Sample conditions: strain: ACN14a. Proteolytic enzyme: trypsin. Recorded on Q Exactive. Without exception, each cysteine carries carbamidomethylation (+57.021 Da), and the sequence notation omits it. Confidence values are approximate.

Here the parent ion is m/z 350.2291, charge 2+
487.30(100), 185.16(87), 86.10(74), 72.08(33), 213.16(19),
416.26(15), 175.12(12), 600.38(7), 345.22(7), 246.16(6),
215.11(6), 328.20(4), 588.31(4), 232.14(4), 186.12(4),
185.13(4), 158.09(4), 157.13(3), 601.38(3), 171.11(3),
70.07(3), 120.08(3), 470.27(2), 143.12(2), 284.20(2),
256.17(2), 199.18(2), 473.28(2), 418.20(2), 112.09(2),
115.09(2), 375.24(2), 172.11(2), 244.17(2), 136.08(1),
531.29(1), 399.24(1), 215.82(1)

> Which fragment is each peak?
y1 = 175.12 | y2 = 232.14 | y3 = 345.22 | y4 = 416.26 | y5 = 487.30 | y6 = 600.38 | b2 = 213.16 | b3 = 284.20 | y1-NH3 = 158.09 | y2-NH3 = 215.11 | y3-NH3 = 328.20 | y4-NH3 = 399.24 | y5-NH3 = 470.27 | a2 = 185.16 | int IG-CO = 143.12 | int IA-CO = 157.13 | int IG = 171.11 | int IA = 185.13 | int IAA = 256.17 | V immonium = 72.08 | L/I immonium = 86.10 | R-NH3 immonium = 112.09

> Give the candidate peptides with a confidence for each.
1) VIAAIGR	0.95

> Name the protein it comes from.
Two-component system response regulator (FRAAL5119, Q0RFI4), residues 17 to 23; number of other genes with the same peptide: 1.

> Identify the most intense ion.
The ion y5 gives the peak at m/z 487.30; it corresponds to the last 5 residues (AAIGR), charge 1+.